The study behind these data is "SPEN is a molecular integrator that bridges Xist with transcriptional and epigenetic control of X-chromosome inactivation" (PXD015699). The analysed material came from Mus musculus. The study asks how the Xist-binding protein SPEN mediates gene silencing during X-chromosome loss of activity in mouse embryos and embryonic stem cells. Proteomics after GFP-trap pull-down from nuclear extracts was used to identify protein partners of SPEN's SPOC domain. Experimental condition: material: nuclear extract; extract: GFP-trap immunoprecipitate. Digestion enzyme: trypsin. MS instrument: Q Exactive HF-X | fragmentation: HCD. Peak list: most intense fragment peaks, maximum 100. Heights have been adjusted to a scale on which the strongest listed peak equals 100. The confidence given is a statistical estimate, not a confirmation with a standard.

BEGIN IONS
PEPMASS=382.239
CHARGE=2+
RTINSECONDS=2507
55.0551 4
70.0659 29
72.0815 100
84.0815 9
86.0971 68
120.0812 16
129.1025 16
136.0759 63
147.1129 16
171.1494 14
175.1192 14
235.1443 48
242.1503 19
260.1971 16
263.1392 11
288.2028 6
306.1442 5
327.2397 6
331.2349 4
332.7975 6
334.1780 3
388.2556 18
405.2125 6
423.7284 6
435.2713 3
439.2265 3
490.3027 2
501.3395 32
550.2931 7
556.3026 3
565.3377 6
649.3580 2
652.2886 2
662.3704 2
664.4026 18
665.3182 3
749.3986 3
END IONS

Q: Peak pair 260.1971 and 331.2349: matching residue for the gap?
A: The residue mass of alanine (A) is 71.0371, which matches the gap of 71.0378.

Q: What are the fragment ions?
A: immonium V = 72.08, immonium L/I = 86.10, immonium Y = 136.08, a2+ = 235.14, y5+ = 501.34, internal LGA = 242.15, y6+ = 664.40, y4+ = 388.26, y1-H2O+ = 129.10, y1+ = 147.11, y2+ = 260.20, b2+ = 263.14, immonium K-NH3 = 84.08, internal YLGA = 405.21, y3+ = 331.23, internal YLG = 334.18

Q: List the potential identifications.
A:
- VYLGALK (prob. 99%)

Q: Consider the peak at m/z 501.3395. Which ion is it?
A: The ion y5+ accounts for m/z 501.3395: the last 5 residues (LGALK), charge 1+.